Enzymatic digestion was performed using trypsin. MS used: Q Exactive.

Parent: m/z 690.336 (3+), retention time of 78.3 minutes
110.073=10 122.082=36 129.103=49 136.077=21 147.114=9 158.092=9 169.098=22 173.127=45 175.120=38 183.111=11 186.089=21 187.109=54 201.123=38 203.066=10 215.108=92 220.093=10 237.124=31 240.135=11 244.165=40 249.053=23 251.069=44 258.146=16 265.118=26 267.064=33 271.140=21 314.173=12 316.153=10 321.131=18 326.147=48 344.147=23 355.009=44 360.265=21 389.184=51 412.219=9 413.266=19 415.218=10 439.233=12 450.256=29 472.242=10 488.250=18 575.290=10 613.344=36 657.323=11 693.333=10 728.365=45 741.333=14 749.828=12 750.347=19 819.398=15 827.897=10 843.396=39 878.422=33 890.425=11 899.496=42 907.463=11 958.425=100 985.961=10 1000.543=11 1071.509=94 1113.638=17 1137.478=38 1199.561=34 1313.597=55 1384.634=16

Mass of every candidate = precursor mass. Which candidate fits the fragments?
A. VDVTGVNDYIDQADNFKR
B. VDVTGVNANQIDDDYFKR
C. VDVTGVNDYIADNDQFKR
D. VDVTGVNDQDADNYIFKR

Answer: B
Count the b and y ions that match: 7 for A, 14 for B, 7 for C and 7 for D.

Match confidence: near certain
Labelled peaks: 136.08: imm(Y), 158.09: y1-NH3, 175.12: y1, 187.11: a2, 240.14: internal VTG-H2O, 258.15: internal VTG, 271.14: internal GVN, 314.17: b3, 344.15: internal IDD, 415.22: b4, 439.23: internal YFK, 472.24: b5, 613.34: y4, 728.37: y5, 741.33: y12-NH3++, 819.40: y14-NH3++, 827.90: y14++, 843.40: y6, 878.42: y15++, 958.43: y7, 1071.51: y8, 1199.56: y9, 1313.60: y10, 1384.63: y11